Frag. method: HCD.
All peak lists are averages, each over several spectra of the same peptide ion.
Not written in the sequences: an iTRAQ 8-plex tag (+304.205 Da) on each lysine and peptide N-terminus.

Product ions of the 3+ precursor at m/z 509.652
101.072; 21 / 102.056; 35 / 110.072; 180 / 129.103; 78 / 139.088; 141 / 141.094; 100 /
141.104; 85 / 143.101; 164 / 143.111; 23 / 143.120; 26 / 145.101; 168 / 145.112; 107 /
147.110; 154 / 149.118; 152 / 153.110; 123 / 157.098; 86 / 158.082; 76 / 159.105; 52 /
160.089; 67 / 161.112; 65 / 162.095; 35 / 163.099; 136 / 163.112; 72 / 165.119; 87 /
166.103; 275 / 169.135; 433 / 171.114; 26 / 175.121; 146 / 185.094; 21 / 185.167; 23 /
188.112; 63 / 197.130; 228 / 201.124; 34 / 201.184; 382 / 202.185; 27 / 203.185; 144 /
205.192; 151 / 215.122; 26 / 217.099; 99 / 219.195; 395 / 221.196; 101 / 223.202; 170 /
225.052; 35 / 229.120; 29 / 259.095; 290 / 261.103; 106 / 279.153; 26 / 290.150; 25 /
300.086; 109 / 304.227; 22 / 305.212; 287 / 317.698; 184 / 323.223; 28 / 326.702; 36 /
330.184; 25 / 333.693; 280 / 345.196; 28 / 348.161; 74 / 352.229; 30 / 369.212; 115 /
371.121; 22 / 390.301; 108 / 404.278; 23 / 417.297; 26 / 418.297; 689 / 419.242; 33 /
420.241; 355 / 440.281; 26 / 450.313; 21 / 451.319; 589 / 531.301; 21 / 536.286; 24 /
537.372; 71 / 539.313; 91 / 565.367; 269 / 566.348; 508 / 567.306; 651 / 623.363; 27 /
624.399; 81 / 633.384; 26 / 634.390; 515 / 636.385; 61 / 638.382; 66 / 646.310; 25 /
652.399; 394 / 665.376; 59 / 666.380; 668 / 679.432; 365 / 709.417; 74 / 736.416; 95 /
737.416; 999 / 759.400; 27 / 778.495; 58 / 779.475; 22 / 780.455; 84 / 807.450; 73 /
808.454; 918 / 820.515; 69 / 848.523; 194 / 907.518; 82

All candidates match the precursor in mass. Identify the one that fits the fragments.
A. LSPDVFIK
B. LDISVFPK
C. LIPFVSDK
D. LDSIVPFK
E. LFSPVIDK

Selected: E, LFSPVIDK. Count the b and y ions that match: 2 for A, 2 for B, 3 for C, 2 for D and 8 for E.

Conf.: firm, 99%
Fragment annotation:
ion	m/z
b1	418.297
y1	451.319
b3-H2O	634.390
y2	566.348
b3	652.399
y3	679.432
tag ion	305.212
b2	565.367
b5	848.523
a1	390.301
a3	624.399
a2	537.372
a5	820.515
y4	778.495